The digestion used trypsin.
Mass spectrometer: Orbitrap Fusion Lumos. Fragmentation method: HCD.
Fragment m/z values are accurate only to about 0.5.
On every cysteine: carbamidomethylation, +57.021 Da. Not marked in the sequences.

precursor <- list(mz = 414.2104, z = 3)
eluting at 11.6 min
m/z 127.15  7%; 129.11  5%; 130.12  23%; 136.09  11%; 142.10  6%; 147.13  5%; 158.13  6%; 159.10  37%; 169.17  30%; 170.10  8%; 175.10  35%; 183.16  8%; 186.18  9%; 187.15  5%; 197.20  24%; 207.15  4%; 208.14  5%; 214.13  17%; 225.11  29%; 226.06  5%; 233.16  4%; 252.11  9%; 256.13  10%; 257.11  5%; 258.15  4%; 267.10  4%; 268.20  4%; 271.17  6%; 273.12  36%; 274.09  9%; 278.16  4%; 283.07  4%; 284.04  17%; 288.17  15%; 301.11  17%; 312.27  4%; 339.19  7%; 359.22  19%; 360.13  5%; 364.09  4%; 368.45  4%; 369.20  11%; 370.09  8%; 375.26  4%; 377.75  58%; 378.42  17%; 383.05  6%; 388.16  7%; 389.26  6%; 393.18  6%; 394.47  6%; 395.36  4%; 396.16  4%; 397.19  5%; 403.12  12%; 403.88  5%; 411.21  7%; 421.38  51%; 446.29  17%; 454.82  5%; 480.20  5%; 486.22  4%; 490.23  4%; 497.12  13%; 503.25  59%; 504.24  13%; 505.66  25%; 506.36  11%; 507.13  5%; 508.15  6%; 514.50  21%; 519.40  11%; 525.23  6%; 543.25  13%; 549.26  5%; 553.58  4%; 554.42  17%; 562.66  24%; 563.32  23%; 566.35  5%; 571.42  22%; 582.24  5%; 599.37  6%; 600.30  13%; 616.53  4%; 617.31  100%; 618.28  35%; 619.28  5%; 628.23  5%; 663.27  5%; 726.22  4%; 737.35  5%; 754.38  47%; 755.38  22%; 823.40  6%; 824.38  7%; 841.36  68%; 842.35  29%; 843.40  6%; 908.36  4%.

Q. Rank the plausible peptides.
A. VNWSHNGSAIR
Est. probability: 99%

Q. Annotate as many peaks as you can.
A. y1+ = 175.10 | y2+ = 288.17 | y3+ = 359.22 | y4+ = 446.29 | y5+ = 503.25 | y5++ = 252.11 | y6+ = 617.31 | y7+ = 754.38 | y7++ = 377.75 | y8+ = 841.36 | y8++ = 421.38 | y9++ = 514.50 | y10++ = 571.42 | b2+ = 214.13 | y2-NH3+ = 271.17 | y6-NH3+ = 600.30 | a2+ = 186.18 | immonium W = 159.10 | y3+ iso1 = 360.13 | y5+ iso1 = 504.24 | y6+ iso1 = 618.28 | y7+ iso1 = 755.38 | y8+ iso1 = 842.35

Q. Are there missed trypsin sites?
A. Missed cleavages: none.

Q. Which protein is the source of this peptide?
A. Myomesin-1 (MYOM1, P52179), residues 1490 to 1500.